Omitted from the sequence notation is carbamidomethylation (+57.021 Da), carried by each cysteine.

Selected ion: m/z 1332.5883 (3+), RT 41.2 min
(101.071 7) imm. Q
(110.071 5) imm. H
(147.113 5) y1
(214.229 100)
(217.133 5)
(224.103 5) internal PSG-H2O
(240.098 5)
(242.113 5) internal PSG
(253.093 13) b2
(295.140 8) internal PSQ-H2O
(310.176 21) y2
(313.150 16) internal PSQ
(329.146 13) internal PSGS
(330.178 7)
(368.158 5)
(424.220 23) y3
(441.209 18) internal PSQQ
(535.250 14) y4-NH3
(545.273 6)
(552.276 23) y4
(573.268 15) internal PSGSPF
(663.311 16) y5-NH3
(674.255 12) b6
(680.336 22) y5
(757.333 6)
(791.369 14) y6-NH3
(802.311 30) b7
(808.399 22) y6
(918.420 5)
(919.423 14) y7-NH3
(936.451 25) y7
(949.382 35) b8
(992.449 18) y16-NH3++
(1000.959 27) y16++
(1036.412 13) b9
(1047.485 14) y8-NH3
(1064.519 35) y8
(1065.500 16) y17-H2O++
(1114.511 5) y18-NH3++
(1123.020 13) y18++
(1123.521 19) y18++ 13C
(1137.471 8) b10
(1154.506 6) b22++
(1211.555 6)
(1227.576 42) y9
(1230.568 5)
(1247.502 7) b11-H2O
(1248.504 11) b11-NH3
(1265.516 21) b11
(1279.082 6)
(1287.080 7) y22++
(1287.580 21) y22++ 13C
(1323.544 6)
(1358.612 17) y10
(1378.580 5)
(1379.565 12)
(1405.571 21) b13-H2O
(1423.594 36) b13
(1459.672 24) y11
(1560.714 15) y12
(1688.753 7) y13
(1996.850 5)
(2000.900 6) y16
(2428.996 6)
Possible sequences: {"HDSYGNQFSTQGTPSGSPFPSQQTTMYQQQQQNYK": "99%"}
PTMs: none
Backbone bonds with an ion: 23 of 34
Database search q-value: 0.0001
Protein match: AT-rich interactive domain-containing protein 1A (ARID1A, O14497)
Residues: 1336-1370

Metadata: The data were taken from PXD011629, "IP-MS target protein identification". Experimental condition: material: SDS-PAGE gel band of immunoprecipitate; treatment: immunoprecipitation with monoclonal antibody; extract: antibody pull-down, in-gel digest. Digestion of the proteins employed trypsin. The fragments were produced by HCD.